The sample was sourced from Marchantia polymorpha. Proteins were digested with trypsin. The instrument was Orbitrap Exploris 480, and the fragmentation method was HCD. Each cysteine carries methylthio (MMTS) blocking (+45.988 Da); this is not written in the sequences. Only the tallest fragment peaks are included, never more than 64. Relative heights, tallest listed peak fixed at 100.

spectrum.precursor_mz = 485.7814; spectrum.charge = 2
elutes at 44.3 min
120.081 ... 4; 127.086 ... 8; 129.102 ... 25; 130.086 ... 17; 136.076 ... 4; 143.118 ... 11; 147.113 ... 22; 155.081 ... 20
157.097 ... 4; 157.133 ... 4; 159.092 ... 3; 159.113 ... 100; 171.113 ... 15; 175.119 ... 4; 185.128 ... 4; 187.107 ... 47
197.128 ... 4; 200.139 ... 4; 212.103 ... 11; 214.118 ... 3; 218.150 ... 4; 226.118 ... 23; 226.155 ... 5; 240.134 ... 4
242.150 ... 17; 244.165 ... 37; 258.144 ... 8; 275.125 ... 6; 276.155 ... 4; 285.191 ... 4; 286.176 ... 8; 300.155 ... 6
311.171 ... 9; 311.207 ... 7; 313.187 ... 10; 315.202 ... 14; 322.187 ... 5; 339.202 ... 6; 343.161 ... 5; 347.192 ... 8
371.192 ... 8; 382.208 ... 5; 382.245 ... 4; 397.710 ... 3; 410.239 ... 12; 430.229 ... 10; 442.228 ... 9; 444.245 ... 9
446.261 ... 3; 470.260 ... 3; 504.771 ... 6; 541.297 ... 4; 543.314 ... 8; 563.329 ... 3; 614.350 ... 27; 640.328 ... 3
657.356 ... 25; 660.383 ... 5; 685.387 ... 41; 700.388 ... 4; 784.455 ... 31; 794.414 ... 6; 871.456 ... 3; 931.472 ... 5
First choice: SVVAAVEAPK
Confidence in the match: very high
Modifications: none; Elemental formula: C43H75N11O14; Precursor mass error: -1.3 ppm; Matched intensity: 63%; Bonds covered: 8 of 9; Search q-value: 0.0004; Taxon: Marchantia polymorpha; Measured neutral mass: 969.548 Da
Assignments:
120.081 ... 4 [unknown]; 127.086 ... 8 [unknown]; 129.102 ... 25 [y1-H2O+]; 130.086 ... 17 [y1-NH3+]; 136.076 ... 4 [unknown]; 143.118 ... 11 [VA-CO internal]; 147.113 ... 22 [y1+]; 155.081 ... 20 [unknown]
157.097 ... 4 [unknown]; 157.133 ... 4 [unknown]; 159.092 ... 3 [unknown]; 159.113 ... 100 [a2+]; 171.113 ... 15 [VA internal]; 175.119 ... 4 [unknown]; 185.128 ... 4 [unknown]; 187.107 ... 47 [b2+]
197.128 ... 4 [unknown]; 200.139 ... 4 [unknown]; 212.103 ... 11 [unknown]; 214.118 ... 3 [unknown]; 218.150 ... 4 [unknown]; 226.118 ... 23 [unknown]; 226.155 ... 5 [y2-H2O+]; 240.134 ... 4 [unknown]
242.150 ... 17 [VAA internal]; 244.165 ... 37 [y2+]; 258.144 ... 8 [unknown]; 275.125 ... 6 [unknown]; 276.155 ... 4 [unknown]; 285.191 ... 4 [unknown]; 286.176 ... 8 [b3+]; 300.155 ... 6 [AVE internal]
311.171 ... 9 [unknown]; 311.207 ... 7 [unknown]; 313.187 ... 10 [unknown]; 315.202 ... 14 [y3+]; 322.187 ... 5 [unknown]; 339.202 ... 6 [b4-H2O+]; 343.161 ... 5 [unknown]; 347.192 ... 8 [unknown]
371.192 ... 8 [AAVE internal]; 382.208 ... 5 [unknown]; 382.245 ... 4 [unknown]; 397.710 ... 3 [unknown]; 410.239 ... 12 [b5-H2O+]; 430.229 ... 10 [unknown]; 442.228 ... 9 [unknown]; 444.245 ... 9 [y4+]
446.261 ... 3 [unknown]; 470.260 ... 3 [unknown]; 504.771 ... 6 [unknown]; 541.297 ... 4 [unknown]; 543.314 ... 8 [y5+]; 563.329 ... 3 [unknown]; 614.350 ... 27 [y6+]; 640.328 ... 3 [unknown]
657.356 ... 25 [unknown]; 660.383 ... 5 [unknown]; 685.387 ... 41 [y7+]; 700.388 ... 4 [unknown]; 784.455 ... 31 [y8+]; 794.414 ... 6 [unknown]; 871.456 ... 3 [unknown]; 931.472 ... 5 [unknown]